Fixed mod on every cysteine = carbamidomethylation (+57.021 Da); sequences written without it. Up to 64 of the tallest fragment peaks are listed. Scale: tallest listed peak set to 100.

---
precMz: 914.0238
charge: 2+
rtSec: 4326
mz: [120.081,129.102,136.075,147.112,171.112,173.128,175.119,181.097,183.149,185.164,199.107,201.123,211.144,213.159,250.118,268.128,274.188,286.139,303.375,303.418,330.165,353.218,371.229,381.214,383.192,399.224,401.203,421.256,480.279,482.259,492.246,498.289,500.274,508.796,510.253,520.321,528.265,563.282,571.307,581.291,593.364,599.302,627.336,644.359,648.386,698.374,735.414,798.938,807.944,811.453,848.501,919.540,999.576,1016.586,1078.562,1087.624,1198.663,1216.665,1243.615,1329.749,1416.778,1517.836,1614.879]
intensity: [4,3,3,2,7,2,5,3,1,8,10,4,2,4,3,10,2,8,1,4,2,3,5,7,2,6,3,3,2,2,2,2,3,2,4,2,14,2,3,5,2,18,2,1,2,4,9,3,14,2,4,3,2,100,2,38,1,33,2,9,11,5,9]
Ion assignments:
  175.119 y1
  274.188 y2
  421.256 y3
  520.321 y4
  648.386 y5
  735.414 y6
  848.501 y7
  919.540 y8
  1016.586 y9
  508.796 y9++
  1087.624 y10
  1216.665 y11
  1329.749 y12
  1416.778 y13
  1517.836 y14
  1614.879 y15
  807.944 y15++
  213.159 b2
  498.289 b5
  811.453 b8
  1198.663 y11-H2O
  798.938 y15-H2O++
  480.279 b5-H2O
  593.364 b6-H2O
  185.164 a2
  171.112 PT-CO internal
  173.128 SL-CO internal
  181.097 PT-H2O internal
  183.149 IP-CO internal
  199.107 PT internal
  201.123 SL internal
  211.144 IP internal
  268.128 PTS-H2O internal
  286.139 PTS internal
  330.165 SLE internal
  353.218 APAL internal
  399.224 IPTS internal
  401.203 SLEA internal
  528.265 PTSLE internal
  599.302 PTSLEA internal
  120.081 imm. F
Peptide call: VIPTSLEAPALSQVFVR 0.99
Formula: C84H139N21O24
Intensity explained: 86%
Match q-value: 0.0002
Measured neutral mass: 1826.033 Da
Residues whose order the peaks leave open: V1-I2

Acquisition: Peptides were produced with trypsin as the protease. Fragmentation mode: HCD.